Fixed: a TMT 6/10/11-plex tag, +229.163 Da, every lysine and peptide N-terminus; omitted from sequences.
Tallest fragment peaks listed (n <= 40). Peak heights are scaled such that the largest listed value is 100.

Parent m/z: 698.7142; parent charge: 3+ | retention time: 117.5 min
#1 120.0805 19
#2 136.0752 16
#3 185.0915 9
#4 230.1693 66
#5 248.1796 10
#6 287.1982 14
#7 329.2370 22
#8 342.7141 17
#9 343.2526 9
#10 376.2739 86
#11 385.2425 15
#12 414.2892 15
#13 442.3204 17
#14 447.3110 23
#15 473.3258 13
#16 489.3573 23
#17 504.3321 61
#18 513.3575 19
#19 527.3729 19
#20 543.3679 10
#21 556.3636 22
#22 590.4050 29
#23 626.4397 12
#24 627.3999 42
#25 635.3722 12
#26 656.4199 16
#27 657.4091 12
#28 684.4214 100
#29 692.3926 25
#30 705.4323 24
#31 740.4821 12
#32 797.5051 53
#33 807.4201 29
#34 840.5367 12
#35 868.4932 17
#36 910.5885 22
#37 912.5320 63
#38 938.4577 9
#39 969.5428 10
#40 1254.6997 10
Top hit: VINQILTEM(ox)DGMGAK - 0.99
Bonds covered: 12 of 14 | Measured neutral mass: 2093.121 Da | Order not shown by the fragments: T7-M9
Assignments: 230.17 [intact tag], 329.24 [b1], 376.27 [y1], 442.32 [b2], 447.31 [y2], 504.33 [y3], 556.36 [b3], 635.37 [y4], 684.42 [b4], 692.39 [y5], 797.51 [b5], 807.42 [y6], 910.59 [b6]

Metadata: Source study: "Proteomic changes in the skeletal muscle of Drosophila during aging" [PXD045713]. Source species: Drosophila melanogaster. Recorded for this sample: run type: fraction series; strain: w1118; material: thorax (skeletal muscle), male; mixed conditions: age 1 week and 8 weeks; fraction: 3. Digestion protease: trypsin. The instrument was Orbitrap Fusion, and the fragmentation method was HCD.